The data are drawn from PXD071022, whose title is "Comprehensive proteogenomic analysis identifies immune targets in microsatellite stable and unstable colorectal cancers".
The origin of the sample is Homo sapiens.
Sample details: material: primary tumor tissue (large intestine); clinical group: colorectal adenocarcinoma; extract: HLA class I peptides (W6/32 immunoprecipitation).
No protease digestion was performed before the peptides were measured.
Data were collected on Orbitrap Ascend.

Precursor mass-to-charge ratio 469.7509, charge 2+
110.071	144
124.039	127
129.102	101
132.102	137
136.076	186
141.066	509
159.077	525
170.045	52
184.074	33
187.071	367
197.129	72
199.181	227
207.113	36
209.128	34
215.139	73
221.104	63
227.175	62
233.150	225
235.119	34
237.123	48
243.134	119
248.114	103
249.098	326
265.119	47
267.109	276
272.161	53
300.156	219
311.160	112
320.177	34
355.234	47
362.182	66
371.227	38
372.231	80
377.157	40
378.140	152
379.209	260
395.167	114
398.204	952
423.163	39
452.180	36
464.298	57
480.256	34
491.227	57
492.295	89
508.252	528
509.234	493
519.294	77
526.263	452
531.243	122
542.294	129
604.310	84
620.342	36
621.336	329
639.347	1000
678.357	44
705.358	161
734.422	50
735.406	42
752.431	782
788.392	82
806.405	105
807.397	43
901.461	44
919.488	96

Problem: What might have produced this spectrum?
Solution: {"GEIIQHEL": 0.99}

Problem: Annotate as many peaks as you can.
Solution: immonium H at 110.07, y1 at 132.10, a2 at 159.08, b2 at 187.07, II-CO internal at 199.18, II internal at 227.18, y2-H2O at 243.13, HE-H2O internal at 249.10, HE internal at 267.11, a3 at 272.16, b3 at 300.16, y5 2+ at 320.18, IIQ internal at 355.23, QHE-H2O internal at 377.16, IQH internal at 379.21, QHE internal at 395.17, y3 at 398.20, IIQH internal at 492.30, y4-H2O at 508.25, y4-NH3 at 509.23, y4 at 526.26, y5-H2O at 621.34, y5 at 639.35, b6 at 678.36, y6-H2O at 734.42, y6-NH3 at 735.41, y6 at 752.43, b7 at 807.40

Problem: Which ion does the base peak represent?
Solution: m/z 639.347 = y5; the last 5 residues (IQHEL), charge 1+.

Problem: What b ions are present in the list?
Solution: b2, b3, b6 and b7.

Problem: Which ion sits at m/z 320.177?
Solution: The ion at m/z 320.177 is y5 2+, corresponding to the last 5 residues (IQHEL), charge 2+.